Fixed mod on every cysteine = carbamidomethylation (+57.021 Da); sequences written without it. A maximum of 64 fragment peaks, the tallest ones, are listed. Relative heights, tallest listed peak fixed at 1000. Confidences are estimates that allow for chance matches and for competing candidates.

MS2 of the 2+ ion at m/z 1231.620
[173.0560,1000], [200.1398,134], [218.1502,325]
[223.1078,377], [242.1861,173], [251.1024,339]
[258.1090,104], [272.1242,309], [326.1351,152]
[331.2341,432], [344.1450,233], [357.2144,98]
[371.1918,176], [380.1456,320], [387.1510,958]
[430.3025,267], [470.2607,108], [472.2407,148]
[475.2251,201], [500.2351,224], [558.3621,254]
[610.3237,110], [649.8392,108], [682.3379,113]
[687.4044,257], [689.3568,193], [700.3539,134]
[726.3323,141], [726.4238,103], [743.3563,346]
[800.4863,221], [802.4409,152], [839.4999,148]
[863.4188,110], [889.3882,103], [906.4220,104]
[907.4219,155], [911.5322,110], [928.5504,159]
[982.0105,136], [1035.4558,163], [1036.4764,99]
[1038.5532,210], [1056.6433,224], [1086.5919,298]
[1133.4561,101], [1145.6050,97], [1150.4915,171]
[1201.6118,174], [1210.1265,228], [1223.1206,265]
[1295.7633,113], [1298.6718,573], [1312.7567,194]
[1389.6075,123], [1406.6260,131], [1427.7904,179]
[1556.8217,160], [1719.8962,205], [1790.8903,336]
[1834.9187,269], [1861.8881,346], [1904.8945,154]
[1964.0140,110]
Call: (carb)-EVDLKDYEDQQKQLEQVIAK, probability 99%
Explained intensity: 61%; Bond coverage: 17 of 19; Taxon: Homo sapiens
Annotation: b1 173.0560; y2-H2O 200.1398; y2 218.1502; internal-LK 242.1861; internal-EQ 258.1090; b2 272.1242; y3 331.2341; internal-DLK 357.2144; internal-QLE 371.1918; b3 387.1510; y4 430.3025; internal-LEQV 470.2607; a4 472.2407; b4 500.2351; y5 558.3621; b5-H2O 610.3237; y6 687.4044; b6-NH3 726.3323; b6 743.3563; y7 800.4863; b7-NH3 889.3882; b7 906.4220; y8 928.5504; y16 2+ 982.0105; b8 1035.4558; y17 2+ 1038.5532; y9 1056.6433; b9-NH3 1133.4561; y19 2+ 1145.6050; b9 1150.4915; parent-NH3 2+ 1223.1206; y11 1312.7567; y12 1427.7904; y13 1556.8217; y14 1719.8962; y15 1834.9187; b15 1904.8945

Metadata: Origin (species): Homo sapiens. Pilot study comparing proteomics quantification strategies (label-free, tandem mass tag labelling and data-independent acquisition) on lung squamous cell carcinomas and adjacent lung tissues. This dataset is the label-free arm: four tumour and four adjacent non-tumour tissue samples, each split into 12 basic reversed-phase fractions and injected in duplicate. Recorded for this sample: material: lung tissue; clinical group: lung squamous cell carcinoma tumor; method: label-free LC-MS/MS, Q Exactive, basic reversed-phase fractionation; fraction: bRPLC fraction 01. Digested with trypsin. Precursor fragmentation: HCD.